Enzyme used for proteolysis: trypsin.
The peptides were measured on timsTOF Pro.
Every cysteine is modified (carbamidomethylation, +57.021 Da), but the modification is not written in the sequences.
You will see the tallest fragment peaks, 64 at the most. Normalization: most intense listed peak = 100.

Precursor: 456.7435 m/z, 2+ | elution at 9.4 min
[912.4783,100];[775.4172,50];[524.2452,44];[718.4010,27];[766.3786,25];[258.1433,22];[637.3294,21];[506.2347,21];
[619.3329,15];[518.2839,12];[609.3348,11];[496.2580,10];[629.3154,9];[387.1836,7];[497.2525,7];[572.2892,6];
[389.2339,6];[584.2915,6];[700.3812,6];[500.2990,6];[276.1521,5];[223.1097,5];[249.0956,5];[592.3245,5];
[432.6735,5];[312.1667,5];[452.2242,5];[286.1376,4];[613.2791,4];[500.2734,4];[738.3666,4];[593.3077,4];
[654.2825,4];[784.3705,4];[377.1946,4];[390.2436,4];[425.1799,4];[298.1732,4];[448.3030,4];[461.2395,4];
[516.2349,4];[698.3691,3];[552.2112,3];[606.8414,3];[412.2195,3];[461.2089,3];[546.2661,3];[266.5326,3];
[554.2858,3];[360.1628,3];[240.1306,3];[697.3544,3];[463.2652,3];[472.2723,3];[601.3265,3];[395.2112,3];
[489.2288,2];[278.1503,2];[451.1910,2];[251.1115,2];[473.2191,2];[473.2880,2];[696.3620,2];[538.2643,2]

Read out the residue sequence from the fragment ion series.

Precursor m/z = 456.7435, charge = 2+, neutral mass = 911.472 Da.

y ions: C-terminus first, starting mass water plus a proton (19.018):
y2 276.1521: +257.1343 = maybe A + W, or E + K, or R + T; order not shown
y3 389.2339: +113.0818 = L/I
y4 518.2839: +129.0500 = E
y5 619.3329: +101.0490 = T
y6 718.4010: +99.0681 = V
y7 775.4172: +57.0162 = G
Going from the last y ion to the whole peptide (MH+): 137.06 = H

The b series is read from the N-terminus and starts from a proton (1.007):
b 395.2112: +394.2039 = unidentified residues
b 524.2452: +129.0340 = E
b 637.3294: +113.0842 = L/I
b 766.3786: +129.0492 = E
From the last b ion to the whole peptide (MH+ - H2O): 128.09 = K

The spectrum matches HGVTEIEK, whose calculated mass is 911.471 Da. The steps do not tell L from I, so the letters chosen there are not shown by the ladders.

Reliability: 99%
Marked peaks:
y2 +EK 276.1521
y3 +I 389.2339
y4 +E 518.2839
y5 +T 619.3329
y6 +V 718.4010
y7 +G 775.4172
b4 395.2112
b5 +E 524.2452
b6 +I 637.3294
b7 +E 766.3786
y2-H2O 258.1433
y4-H2O 500.2734
y5-H2O 601.3265
y6-H2O 700.3812
b4-H2O 377.1946
b5-H2O 506.2347
a6 609.3348
prec 912.4783